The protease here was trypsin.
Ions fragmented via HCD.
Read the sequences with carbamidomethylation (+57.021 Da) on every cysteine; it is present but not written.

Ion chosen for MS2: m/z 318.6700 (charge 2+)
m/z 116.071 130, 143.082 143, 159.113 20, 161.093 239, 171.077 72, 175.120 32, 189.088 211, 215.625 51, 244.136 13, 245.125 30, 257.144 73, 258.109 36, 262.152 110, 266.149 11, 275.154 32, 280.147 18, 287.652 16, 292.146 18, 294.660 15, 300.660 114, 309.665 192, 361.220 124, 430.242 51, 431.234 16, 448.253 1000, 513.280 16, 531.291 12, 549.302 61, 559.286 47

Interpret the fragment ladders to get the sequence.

Since the precursor at m/z 318.6700 has charge 2+, its neutral mass is 635.325 Da.

y ions: C-terminus first, starting mass water plus a proton (19.018):
y1 175.120: +156.102 = R
y2 262.152: +87.032 = S
y3 361.220: +99.068 = V
y4 448.253: +87.033 = S
y5 549.302: +101.049 = T
Beyond the last y ion, up to the whole peptide (MH+): 87.03 = S

The spectrum matches STSVSR, whose calculated mass is 635.324 Da.

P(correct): 0.99
Identified fragments:
- 175.120: y1+
- 262.152: y2+
- 361.220: y3+
- 448.253: y4+
- 549.302: y5+
- 275.154: y5++
- 189.088: b2+
- 245.125: y2-NH3+
- 430.242: y4-H2O+
- 215.625: y4-H2O++
- 531.291: y5-H2O+
- 266.149: y5-H2O++
- 171.077: b2-H2O+
- 258.109: b3-H2O+
- 161.093: a2+
- 309.665: prec-H2O++